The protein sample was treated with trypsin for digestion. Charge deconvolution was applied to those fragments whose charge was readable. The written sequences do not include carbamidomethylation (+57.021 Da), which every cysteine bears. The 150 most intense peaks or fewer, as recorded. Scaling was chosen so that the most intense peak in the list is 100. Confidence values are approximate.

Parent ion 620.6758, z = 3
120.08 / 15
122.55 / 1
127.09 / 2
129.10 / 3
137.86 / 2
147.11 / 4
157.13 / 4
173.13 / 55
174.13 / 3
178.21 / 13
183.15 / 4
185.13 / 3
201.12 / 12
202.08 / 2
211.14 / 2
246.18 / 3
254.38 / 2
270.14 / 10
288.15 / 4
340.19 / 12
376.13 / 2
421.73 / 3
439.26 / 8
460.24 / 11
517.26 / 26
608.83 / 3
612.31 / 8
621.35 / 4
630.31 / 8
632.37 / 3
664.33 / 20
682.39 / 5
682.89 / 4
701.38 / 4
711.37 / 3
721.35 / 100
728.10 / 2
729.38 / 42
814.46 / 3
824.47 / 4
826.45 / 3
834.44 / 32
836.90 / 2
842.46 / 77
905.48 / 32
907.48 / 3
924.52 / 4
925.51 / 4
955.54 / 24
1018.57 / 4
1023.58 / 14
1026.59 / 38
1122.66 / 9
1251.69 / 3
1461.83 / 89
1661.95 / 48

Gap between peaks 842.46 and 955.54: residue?
Gap of 113.08 observed, consistent with residue mass 113.08 for leucine or isoleucine (L/I).

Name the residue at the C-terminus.
The residue is lysine (K).

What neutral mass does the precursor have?
In daltons, 1859.006, from (m/z − 1.00728) × 3.

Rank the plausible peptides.
KVDAESVLLALGFGPSEK - almost certain

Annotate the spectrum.
120.08 = imm. F, 129.10 = y1-H2O+, 147.11 = y1+, 157.13 = internal LA-CO, 185.13 = internal LA, 211.14 = b2-NH3+, 421.73 = b8++, 460.24 = y4+, 517.26 = y5+, 612.31 = b6-H2O+, 630.31 = b6+, 664.33 = y6+, 701.38 = a7+, 711.37 = b7-H2O+, 721.35 = y7+, 729.38 = b7+, 834.44 = y8+, 842.46 = b8+, 905.48 = y9+, 955.54 = b9+, 1018.57 = y10+, 1026.59 = b10+, 1122.66 = b11-NH3+

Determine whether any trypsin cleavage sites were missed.
1 missed: after K1.